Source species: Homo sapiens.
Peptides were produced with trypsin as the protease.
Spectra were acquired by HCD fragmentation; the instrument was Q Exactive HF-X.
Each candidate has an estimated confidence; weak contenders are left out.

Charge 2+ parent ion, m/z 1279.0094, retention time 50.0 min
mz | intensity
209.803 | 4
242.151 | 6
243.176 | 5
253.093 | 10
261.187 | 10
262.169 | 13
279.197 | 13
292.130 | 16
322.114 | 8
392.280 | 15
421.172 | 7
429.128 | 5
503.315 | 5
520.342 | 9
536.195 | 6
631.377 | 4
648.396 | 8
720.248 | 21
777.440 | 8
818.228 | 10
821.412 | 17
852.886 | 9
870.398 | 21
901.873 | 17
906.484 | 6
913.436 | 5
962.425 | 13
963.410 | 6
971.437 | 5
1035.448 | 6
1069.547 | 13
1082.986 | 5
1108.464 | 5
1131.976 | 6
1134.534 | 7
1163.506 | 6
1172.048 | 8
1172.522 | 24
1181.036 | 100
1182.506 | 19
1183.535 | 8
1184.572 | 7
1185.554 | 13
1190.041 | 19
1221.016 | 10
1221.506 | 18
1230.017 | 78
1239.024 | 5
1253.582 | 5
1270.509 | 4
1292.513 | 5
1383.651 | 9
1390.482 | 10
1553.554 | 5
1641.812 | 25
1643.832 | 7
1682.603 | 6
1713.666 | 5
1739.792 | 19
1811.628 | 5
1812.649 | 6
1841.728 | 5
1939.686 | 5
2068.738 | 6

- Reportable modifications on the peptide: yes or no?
  Yes. Reportable: phosphorylation on S5, a heavy SILAC label on R9, phosphorylation on S10 and a SILAC label on K19.

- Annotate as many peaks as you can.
  1230.017 is parent-H3PO4^2, 1641.812 is y_13-H3PO4, 870.398 is y_13^2, 720.248 is b_6-H3PO4, 1739.792 is y_13, 821.412 is y_13-H3PO4^2, 292.130 is b_2, 392.280 is y_3, 1069.547 is y_8, 279.197 is y_2, 962.425 is y_15-H3PO4^2, 262.169 is y_2-NH3, 261.187 is y_2-H2O, 818.228 is b_6, 1390.482 is b_11-H3PO4, 520.342 is y_4, 648.396 is y_5, 777.440 is y_6, 1184.572 is y_9, 421.172 is b_3, 536.195 is b_4, 242.151 is internal QL, 1682.603 is b_13-H3PO4, 906.484 is y_7, 1939.686 is b_15-H3PO4, 1553.554 is b_12-H3PO4, 1108.464 is b_9-H3PO4, 1811.628 is b_14-H3PO4, 503.315 is y_4-NH3, 631.377 is y_5-NH3

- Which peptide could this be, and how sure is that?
  YQEDS(ph)DPER(+6)S(ph)DYEEQQLQK(+4)
Confidence: 99%

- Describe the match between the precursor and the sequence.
  Since the calculated m/z is 1279.0061, the error works out to +2.6 ppm.

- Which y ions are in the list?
  y2, y3, y4, y5, y6, y7, y8, y9 and y13.